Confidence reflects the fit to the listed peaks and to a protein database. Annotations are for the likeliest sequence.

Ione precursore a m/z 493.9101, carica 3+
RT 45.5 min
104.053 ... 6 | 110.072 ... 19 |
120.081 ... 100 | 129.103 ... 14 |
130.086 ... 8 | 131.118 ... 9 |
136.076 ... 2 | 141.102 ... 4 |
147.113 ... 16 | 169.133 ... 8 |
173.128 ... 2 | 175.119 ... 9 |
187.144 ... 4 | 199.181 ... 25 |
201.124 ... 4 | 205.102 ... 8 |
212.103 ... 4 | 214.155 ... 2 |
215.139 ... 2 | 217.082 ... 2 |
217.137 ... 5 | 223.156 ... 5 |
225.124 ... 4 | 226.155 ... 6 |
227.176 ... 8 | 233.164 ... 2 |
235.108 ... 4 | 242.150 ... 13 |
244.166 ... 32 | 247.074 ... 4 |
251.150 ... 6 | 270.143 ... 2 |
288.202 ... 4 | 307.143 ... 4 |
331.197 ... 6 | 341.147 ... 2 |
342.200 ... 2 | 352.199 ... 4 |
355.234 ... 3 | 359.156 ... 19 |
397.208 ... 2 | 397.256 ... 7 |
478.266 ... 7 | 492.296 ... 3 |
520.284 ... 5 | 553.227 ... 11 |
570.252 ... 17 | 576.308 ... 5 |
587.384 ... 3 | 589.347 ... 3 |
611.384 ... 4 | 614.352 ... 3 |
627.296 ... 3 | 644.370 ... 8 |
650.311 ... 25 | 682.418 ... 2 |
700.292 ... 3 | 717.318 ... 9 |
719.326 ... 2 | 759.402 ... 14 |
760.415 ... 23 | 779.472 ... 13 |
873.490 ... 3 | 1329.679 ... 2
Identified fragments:
147.11: y1 +K
244.17: y2 +P
331.20: y3 +S
478.27: y4 +F
650.31: y6 +GD
359.16: b3 +KDD
570.25: b5 +PN
717.32: b6 +F
129.10: y1-H2O
130.09: y1-NH3
226.16: y2-H2O
341.15: b3-H2O
553.23: b5-NH3
700.29: b6-NH3
212.10: int. PN
235.11: int. FS
120.08: imm. F
Best candidate: KDDPNFLGDFSPK
Reliability: 0.99
PTMs: none
Chemical formula: C67H98N16O22
Theoretical neutral mass: 1478.7042 Da
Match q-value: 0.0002
Protein match: Lipoprotein (TPE_2738, S5ZXH5)
Measured neutral mass: 1478.708 Da

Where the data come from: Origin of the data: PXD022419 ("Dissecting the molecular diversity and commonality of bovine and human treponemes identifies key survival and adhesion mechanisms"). Recorded for this sample: organism: Treponema pedis; material: cell pellet. Proteolysis was carried out with trypsin. Acquired on Q Exactive.